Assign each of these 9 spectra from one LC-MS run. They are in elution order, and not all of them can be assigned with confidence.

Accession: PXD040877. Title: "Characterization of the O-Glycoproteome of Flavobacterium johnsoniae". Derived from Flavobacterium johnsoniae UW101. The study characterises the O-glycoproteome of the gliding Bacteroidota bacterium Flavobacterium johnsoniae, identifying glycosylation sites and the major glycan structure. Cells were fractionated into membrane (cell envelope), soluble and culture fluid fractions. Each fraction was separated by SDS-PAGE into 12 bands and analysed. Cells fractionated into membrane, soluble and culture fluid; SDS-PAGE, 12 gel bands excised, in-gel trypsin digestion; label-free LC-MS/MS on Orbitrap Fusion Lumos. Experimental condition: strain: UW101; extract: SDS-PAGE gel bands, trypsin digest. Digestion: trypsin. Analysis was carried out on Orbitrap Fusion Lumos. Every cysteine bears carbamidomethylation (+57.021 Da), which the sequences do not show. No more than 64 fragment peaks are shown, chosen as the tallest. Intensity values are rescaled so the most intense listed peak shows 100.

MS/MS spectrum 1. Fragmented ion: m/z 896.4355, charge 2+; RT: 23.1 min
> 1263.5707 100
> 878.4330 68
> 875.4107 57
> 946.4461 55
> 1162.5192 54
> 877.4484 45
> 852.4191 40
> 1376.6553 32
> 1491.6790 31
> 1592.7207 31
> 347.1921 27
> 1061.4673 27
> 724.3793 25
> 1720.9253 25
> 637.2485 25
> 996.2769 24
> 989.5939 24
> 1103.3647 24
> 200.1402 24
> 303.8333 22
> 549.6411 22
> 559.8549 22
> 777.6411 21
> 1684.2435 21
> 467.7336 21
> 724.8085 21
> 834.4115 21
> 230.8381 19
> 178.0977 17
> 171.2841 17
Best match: AKTDITTDAPETTE[+14.0157]ER
Estimated confidence: long shot, 30%
Also possible: AKTDITTDAPETTEE[+14.0157]R - long shot, 30%; AKTDITTDAPE[+14.0157]TTEER - long shot, 30%
Protein: Hypothetical lipoprotein (Fjoh_0823, A5FLQ8)
Identified fragments, assuming the first:
875.4107,y7
946.4461,y8 +A
1061.4673,y9 +D
1162.5192,y10 +T
1263.5707,y11 +T
1376.6553,y12 +I
1491.6790,y13 +D
1592.7207,y14 +T
200.1402,b2 +AK

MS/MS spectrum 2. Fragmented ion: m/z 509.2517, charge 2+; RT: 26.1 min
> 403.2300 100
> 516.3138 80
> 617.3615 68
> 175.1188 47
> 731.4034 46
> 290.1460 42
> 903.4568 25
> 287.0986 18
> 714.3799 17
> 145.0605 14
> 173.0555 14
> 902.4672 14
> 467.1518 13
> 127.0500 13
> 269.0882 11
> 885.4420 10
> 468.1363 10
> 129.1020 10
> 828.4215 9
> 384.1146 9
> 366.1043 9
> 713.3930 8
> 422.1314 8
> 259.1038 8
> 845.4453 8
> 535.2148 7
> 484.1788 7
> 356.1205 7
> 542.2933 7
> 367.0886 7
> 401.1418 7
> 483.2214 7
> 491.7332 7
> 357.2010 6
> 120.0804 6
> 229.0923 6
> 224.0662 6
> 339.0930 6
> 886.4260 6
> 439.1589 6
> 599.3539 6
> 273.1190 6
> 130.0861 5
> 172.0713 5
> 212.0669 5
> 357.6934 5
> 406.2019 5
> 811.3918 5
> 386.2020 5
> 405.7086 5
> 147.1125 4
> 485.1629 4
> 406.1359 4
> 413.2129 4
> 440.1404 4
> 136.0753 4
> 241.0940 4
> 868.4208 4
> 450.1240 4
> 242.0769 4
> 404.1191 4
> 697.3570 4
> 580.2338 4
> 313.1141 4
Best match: N[+0.9840]GNNTILDR
Estimated confidence: very likely, 95%
Protein: Secretion system C-terminal sorting domain-containing protein (Fjoh_1188, A5FKP5)
Identified fragments:
175.1188,y1 +R
290.1460,y2 +D
403.2300,y3 +L
516.3138,y4 +I
617.3615,y5 +T
731.4034,y6 +N
845.4453,y7 +N
902.4672,y8 +G
173.0555,b2 +N[+0.9840]G
287.0986,b3 +N
401.1418,b4 +N
273.1190,y2-NH3
386.2020,y3-NH3
599.3539,y5-H2O
713.3930,y6-H2O
714.3799,y6-NH3
357.2010,y6-H2O 2+
357.6934,y6-NH3 2+
828.4215,y7-NH3
885.4420,y8-NH3
269.0882,b3-H2O
384.1146,b4-NH3
484.1788,b5-H2O
485.1629,b5-NH3
145.0605,a2
259.1038,a3
172.0713,internal GN
229.0923,internal NN

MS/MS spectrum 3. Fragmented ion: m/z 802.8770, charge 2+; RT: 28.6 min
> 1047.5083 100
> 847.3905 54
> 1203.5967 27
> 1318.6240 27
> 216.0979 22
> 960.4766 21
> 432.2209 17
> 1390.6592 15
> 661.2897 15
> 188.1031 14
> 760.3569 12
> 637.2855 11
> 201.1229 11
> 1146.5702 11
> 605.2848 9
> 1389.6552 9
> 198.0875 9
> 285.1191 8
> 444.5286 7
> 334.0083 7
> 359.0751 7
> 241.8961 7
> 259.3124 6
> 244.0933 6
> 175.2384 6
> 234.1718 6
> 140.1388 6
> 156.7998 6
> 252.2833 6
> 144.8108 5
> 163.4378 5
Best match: NTADGVSISVNDE[+14.0157]NR
Estimated confidence: very likely, 85%
Protein: YD repeat protein (Fjoh_0606, A5FMC0)
Identified fragments:
432.2209,y3 +E[+14.0157]NR
661.2897,y5 +ND
760.3569,y6 +V
847.3905,y7 +S
960.4766,y8 +I
1047.5083,y9 +S
1146.5702,y10 +V
1203.5967,y11 +G
1318.6240,y12 +D
1389.6552,y13 +A
216.0979,b2 +NT
198.0875,b2-H2O
188.1031,a2
201.1229,internal SI
244.0933,internal ADG

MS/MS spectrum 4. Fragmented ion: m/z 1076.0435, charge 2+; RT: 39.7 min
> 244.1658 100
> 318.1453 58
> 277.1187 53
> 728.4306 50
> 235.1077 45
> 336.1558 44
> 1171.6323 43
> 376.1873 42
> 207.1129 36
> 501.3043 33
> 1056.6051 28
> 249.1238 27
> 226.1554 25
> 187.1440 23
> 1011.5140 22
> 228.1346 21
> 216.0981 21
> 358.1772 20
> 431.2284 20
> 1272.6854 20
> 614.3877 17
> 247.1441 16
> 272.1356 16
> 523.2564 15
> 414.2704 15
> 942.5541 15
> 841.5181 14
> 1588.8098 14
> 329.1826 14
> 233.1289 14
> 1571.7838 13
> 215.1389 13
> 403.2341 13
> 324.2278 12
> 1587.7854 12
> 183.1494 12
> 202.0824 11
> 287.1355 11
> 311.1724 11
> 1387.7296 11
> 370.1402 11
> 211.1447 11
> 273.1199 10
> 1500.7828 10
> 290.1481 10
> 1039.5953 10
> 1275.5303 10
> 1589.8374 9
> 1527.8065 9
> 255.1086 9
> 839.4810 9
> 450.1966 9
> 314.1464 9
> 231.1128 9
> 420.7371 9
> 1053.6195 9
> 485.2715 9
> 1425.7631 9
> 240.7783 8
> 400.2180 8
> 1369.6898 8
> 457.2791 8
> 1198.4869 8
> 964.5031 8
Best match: SFTLNSNNTDNTINLSGLPK picked at isotope +1
Estimated confidence: near certain, 99%
Identified fragments:
244.1658,y2 +PK
414.2704,y4 +GL
501.3043,y5 +S
614.3877,y6 +L
728.4306,y7 +N
841.5181,y8 +I
942.5541,y9 +T
1056.6051,y10 +N
1171.6323,y11 +D
1272.6854,y12 +T
1587.7854,y15 +SNN
235.1077,b2 +SF
336.1558,b3 +T
226.1554,y2-H2O
1369.6898,y13-NH3
318.1453,b3-H2O
431.2284,b4-H2O
207.1129,a2
183.1494,internal LP-CO
187.1440,internal TL-CO
202.0824,internal NS
211.1447,internal LP
215.1389,internal TL
216.0981,internal NT
228.1346,internal LN
231.1128,internal FT-H2O
249.1238,internal FT
311.1724,internal TLN-H2O
329.1826,internal TLN

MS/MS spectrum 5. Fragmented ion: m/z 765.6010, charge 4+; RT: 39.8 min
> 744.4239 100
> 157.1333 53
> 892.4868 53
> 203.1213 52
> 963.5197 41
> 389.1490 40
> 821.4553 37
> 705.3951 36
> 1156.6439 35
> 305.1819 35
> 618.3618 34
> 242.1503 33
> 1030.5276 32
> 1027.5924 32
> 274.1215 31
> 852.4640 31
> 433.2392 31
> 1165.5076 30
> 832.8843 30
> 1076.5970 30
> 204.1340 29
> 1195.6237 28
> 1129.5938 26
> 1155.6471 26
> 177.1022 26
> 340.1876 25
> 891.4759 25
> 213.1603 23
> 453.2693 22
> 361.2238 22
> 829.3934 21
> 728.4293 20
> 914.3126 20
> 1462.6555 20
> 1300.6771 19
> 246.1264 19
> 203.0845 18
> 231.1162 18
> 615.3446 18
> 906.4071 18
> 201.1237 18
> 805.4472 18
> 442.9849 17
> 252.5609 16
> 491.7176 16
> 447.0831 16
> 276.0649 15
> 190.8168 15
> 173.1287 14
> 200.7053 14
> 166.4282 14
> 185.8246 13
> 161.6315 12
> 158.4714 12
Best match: ICDLADKYDAMVMVDECHAAGFIGATGK picked at isotope +1
Estimated confidence: very likely, 90%
Protein: 2-amino-3-ketobutyrate coenzyme A ligase (kbl, A5FM40)
Identified fragments:
204.1340,y2 +GK
305.1819,y3 +T
433.2392,y5 +GA
821.4553,y9
892.4868,y10 +A
274.1215,b2 +IC
389.1490,b3 +D
1165.5076,b10
246.1264,a2
242.1503,internal IGA

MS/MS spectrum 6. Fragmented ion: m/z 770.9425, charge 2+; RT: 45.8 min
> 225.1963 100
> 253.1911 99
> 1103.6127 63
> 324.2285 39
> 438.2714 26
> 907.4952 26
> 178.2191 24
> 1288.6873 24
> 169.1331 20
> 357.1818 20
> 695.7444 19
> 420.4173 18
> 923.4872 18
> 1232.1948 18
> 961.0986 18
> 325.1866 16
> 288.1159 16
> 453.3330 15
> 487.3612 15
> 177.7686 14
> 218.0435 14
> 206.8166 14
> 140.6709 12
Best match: [+26.0157]-LLANPVSINTTMIK
Estimated confidence: toss-up, 40%
Identified fragments:
907.4952,y8
1103.6127,y10 +PV
1288.6873,y12 +AN
253.1911,b2 +[+26.0157]-LL
324.2285,b3 +A
438.2714,b4 +N
225.1963,a2

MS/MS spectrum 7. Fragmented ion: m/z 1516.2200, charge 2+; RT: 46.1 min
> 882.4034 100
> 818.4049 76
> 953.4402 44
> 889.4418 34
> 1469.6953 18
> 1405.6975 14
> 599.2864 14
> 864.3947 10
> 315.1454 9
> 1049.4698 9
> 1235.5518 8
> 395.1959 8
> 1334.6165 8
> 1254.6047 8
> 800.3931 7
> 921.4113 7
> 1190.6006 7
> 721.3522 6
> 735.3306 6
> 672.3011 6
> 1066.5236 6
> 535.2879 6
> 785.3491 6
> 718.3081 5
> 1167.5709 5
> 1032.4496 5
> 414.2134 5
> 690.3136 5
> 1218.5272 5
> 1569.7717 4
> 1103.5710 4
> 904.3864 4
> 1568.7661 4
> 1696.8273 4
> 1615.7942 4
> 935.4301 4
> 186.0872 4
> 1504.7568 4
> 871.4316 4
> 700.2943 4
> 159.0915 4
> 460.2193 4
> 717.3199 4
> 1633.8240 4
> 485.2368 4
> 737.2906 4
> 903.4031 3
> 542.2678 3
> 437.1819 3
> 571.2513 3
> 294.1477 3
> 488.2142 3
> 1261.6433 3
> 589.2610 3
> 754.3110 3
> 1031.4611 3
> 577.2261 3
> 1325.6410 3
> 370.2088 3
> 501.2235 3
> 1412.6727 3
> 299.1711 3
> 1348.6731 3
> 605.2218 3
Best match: LANADSYWQWVQVGSASTIAPGEGFTM[+15.9949]K picked at isotope +1
Estimated confidence: near certain, 99%
Protein: Secretion system C-terminal sorting domain-containing protein (Fjoh_3296, A5FEQ3)
Identified fragments:
294.1477,y2 +M[+15.9949]K
395.1959,y3 +T
542.2678,y4 +F
599.2864,y5 +G
785.3491,y7 +GE
882.4034,y8 +P
953.4402,y9 +A
1066.5236,y10 +I
1167.5709,y11 +T
1254.6047,y12 +S
1325.6410,y13 +A
1412.6727,y14 +S
1469.6953,y15 +G
1568.7661,y16 +V
1696.8273,y17 +Q
299.1711,b3 +LAN
370.2088,b4 +A
485.2368,b5 +D
735.3306,b7 +SY
921.4113,b8 +W
1049.4698,b9 +Q
1235.5518,b10 +W
1334.6165,b11 +V
535.2879,y5-CH4SO
721.3522,y7-CH4SO
818.4049,y8-CH4SO
864.3947,y8-H2O
935.4301,y9-H2O
1103.5710,y11-CH4SO
1190.6006,y12-CH4SO
1261.6433,y13-CH4SO
1348.6731,y14-CH4SO
1405.6975,y15-CH4SO
1504.7568,y16-CH4SO
889.4418,y18-H2O 2+
717.3199,b7-H2O
718.3081,b7-NH3
903.4031,b8-H2O
904.3864,b8-NH3
1031.4611,b9-H2O
1032.4496,b9-NH3
1218.5272,b10-NH3
186.0872,internal AN
315.1454,internal WQ
414.2134,internal QWV
437.1819,internal SYW
488.2142,internal PGEGF
501.2235,internal WQW
589.2610,internal PGEGFT
159.0915,imm W
1569.7717,y16 isotope

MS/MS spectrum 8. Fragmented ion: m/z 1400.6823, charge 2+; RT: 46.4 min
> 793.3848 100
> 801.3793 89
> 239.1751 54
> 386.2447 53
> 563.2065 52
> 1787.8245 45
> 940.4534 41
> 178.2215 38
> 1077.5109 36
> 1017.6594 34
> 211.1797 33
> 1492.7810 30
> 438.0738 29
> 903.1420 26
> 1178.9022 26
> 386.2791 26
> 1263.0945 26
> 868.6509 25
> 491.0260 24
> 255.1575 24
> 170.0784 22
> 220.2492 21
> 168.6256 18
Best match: [+26.0157]-LVFANDDLVPVDAVNDHFPYNQGSK
Estimated confidence: toss-up, 40%
Identified fragments:
793.3848,y7
940.4534,y8 +F
1077.5109,y9 +H
1787.8245,y16
239.1751,b2 +[+26.0157]-LV
386.2447,b3 +F
801.3793,b7
211.1797,a2

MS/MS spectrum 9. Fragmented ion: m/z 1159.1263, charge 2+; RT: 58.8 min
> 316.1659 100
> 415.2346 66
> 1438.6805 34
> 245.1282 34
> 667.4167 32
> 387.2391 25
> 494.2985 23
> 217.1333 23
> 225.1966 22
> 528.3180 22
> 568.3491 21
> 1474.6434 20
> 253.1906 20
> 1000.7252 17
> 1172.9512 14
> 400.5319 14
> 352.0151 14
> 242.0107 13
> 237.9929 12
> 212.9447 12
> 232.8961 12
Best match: [+26.0157]-LIPFAVLVGDQEINSNSYALK
Estimated confidence: toss-up, 40%
Identified fragments:
494.2985,y4
1438.6805,y13
253.1906,b2 +[+26.0157]-LI
568.3491,b5 +PFA
667.4167,b6 +V
225.1966,a2
316.1659,internal PFA
415.2346,internal PFAV
528.3180,internal PFAVL